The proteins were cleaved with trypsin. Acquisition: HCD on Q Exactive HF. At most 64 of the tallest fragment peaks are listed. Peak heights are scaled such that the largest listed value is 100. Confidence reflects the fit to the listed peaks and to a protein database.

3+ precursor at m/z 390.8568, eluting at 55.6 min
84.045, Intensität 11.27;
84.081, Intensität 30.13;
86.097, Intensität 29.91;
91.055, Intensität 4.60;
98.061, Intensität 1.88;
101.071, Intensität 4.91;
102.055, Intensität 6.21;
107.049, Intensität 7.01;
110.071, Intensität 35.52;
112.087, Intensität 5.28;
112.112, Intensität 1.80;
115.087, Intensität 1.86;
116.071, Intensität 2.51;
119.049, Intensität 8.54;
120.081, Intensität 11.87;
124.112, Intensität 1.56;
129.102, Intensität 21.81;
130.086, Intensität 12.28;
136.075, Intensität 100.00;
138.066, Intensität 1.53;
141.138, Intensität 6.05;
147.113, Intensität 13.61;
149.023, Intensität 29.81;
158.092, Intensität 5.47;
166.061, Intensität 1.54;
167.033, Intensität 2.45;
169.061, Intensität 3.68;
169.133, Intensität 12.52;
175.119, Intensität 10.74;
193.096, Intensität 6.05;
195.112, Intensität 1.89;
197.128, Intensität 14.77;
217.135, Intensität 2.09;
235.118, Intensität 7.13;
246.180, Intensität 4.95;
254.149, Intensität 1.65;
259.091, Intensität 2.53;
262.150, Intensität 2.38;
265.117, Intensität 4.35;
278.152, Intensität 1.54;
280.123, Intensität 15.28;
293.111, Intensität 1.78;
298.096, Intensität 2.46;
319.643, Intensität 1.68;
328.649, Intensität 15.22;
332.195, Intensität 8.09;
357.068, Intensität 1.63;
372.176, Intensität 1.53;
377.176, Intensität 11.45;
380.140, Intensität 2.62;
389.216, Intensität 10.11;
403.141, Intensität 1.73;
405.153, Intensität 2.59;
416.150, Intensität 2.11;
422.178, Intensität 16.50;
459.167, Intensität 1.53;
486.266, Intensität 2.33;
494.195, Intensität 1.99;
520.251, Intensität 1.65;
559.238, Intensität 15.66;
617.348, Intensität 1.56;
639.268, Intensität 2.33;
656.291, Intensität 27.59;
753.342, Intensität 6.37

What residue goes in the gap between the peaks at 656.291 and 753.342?
The spacing comes out at 97.051. That corresponds to proline (P), residue mass 97.053.

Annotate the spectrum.
110.071: immonium H | 112.087: immonium R-NH3 | 120.081: immonium F | 158.092: y1-NH3 | 175.119: y1 | 280.123: y4^2 | 319.643: y5-H2O^2 | 328.649: y5^2 | 377.176: y6^2 | 520.251: y8-NH3^2 | 559.238: y4 | 639.268: y5-NH3 | 656.291: y5 | 753.342: y6

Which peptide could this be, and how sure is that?
NRFPPC(+57.02)SHR
Match confidence: 90%

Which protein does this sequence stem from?
BC048943 protein (Rd3l, B2RV38), residues 178 to 186.

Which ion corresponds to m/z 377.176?
m/z 377.176 is due to y6^2, that is, the last 6 residues (PPCSHR), charge 2+.